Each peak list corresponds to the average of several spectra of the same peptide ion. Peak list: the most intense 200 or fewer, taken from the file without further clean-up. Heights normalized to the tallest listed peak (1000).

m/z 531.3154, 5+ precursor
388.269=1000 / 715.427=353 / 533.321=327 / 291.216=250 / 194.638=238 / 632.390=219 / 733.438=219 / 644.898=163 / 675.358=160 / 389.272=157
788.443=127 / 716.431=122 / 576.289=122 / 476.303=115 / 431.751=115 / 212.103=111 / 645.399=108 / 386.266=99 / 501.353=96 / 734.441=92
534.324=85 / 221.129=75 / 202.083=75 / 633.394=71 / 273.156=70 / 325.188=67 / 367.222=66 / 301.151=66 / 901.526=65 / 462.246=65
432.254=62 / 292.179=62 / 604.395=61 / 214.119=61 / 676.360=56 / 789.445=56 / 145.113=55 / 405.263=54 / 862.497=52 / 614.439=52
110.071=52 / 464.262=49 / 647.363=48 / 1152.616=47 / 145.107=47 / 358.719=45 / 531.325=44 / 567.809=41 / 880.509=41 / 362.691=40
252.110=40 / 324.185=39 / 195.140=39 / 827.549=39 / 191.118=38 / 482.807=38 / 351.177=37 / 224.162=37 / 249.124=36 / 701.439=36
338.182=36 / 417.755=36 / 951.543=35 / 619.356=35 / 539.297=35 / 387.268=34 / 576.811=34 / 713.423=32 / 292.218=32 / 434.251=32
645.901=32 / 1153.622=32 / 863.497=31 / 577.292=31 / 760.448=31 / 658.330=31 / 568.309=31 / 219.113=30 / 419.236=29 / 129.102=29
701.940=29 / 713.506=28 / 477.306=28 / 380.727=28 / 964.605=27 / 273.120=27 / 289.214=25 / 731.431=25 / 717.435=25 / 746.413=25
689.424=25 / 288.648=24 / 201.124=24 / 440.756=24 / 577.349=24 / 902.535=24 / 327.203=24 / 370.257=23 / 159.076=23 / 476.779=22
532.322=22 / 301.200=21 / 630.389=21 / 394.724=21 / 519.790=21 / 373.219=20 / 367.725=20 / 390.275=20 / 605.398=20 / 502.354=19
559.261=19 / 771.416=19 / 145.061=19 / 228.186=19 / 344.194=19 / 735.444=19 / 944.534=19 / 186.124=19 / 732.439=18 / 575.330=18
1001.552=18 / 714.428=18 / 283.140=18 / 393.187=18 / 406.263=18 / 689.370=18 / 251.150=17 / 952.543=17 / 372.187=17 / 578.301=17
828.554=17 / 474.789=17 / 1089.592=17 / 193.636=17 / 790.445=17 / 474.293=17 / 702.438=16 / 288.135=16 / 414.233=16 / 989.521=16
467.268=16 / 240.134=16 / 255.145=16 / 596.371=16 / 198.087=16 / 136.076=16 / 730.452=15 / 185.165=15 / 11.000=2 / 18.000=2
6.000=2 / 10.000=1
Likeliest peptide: (+144.10)-FLAGVTFASGGVLPNIHNVLLPK(+144.10)
Probability: 0.99
Molecular formula: C120[13C]6H202N30[15N]2O30; Monoisotopic mass: 2651.5407 Da; Matched intensity: 73%; Residues whose order the peaks leave open: S9-G11, N15-I16
Fragment assignments: 388.269: y2 | 715.427: b6-H2O | 533.321: b4 | 291.216: y1 | 194.638: y2++ | 632.390: b5 | 733.438: b6 | 644.898: y10++ | 675.358: internal-PNIHNV | 389.272: y2 isotope | 716.431: b6-H2O isotope | 576.289: internal-PNIHN | 476.303: b3 | 212.103: internal-PN | 645.399: y10++ isotope | 501.353: y3 | 734.441: b6 isotope | 534.324: b4 isotope | 221.129: internal-TF-CO | 202.083: internal-SGG | 633.394: b5 isotope | 325.188: internal-LPN | 301.151: internal-SGGV | 462.246: internal-PNIH | 292.179: b1 | 604.395: a5 | 214.119: internal-NV | 676.360: internal-PNIHNV isotope | 405.263: b2 | 862.497: b7-H2O | 614.439: y4 | 110.071: imm. H | 464.262: internal-IHNV | 1152.616: b11 | 145.107: tag ion | 880.509: b7 | 252.110: internal-HN | 195.140: y2++ isotope | 827.549: y6 | 191.118: internal-FA-CO | 482.807: y7++ | 351.177: internal-HNV | 249.124: internal-TF | 701.439: y11++ | 951.543: b8 | 292.218: y1 isotope | 645.901: y10++ 2nd isotope | 1153.622: b11 isotope | 863.497: b7-H2O isotope | 577.292: internal-PNIHN isotope | 219.113: internal-FA | 419.236: internal-VTFA | 701.940: y11++ isotope | 713.506: y5 | 477.306: b3 isotope | 964.605: y7 | 273.120: internal-ASGG | 717.435: b6-H2O 2nd isotope | 201.124: internal-VT | 327.203: internal-NVL | 370.257: y2-H2O | 159.076: internal-AS | 390.275: y2 2nd isotope | 605.398: a5 isotope | 502.354: y3 isotope | 145.061: internal-SG | 735.444: b6 2nd isotope | 186.124: y2-NH3++ | 406.263: b2 isotope | 251.150: internal-IH | 952.543: b8 isotope | 578.301: internal-PNIHN 2nd isotope | 828.554: y6 isotope | 474.789: y7-NH3++ isotope | 474.293: y7-NH3++ | 702.438: y11++ 2nd isotope | 596.371: y9++

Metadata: Species: Plasmodium falciparum. Fragmentation method: HCD.